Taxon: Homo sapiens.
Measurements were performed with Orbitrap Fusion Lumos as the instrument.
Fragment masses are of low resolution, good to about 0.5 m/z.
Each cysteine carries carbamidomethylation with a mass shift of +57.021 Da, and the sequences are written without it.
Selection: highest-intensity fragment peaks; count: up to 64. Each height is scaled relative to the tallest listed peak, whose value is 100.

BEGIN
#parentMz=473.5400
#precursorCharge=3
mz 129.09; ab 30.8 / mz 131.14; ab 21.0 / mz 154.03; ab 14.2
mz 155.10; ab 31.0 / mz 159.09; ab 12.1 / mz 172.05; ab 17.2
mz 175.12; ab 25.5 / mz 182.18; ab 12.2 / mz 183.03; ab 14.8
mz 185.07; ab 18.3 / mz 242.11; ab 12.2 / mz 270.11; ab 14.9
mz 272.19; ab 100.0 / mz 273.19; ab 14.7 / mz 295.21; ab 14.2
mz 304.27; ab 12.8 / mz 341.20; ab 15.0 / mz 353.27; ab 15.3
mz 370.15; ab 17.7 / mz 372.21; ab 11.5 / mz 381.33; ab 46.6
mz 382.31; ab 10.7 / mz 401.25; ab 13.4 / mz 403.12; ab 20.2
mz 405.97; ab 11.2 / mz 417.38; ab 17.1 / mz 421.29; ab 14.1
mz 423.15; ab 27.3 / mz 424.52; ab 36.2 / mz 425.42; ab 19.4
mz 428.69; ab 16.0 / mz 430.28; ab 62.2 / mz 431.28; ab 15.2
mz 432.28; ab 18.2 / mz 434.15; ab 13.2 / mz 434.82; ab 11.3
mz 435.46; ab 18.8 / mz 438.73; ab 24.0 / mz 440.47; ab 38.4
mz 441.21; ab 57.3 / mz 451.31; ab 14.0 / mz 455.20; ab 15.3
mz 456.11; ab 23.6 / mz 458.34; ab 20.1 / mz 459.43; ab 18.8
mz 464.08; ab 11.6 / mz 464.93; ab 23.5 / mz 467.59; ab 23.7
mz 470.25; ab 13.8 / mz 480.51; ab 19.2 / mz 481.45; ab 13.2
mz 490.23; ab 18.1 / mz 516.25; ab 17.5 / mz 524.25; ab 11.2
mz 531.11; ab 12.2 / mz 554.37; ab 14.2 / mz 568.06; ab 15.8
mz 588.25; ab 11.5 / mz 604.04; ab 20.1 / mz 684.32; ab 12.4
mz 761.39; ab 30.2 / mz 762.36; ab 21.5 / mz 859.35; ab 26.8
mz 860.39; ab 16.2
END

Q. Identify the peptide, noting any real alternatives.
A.
  QASATTPGHES(ph)PR (firm)

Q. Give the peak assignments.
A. {"y(1)": 175.12, "y(2)": 272.19, "y(5)++": 353.27, "y(7)": 859.35, "y(7)++": 430.28, "y(4)-H3PO4": 470.25, "y(7)-H3PO4": 761.39, "b(3)-NH3": 270.11, "y(3)-H3PO4 or b(4)-NH3": 341.20, "y(7)-H3PO4++ or y(6)++": 381.33, "prec-H3PO4+++": 441.21, "prec-H2O+++": 467.59, "y(7) isotope": 860.39}

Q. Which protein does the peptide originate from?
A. Protein bassoon (BSN, Q9UPA5), residues 98 to 110.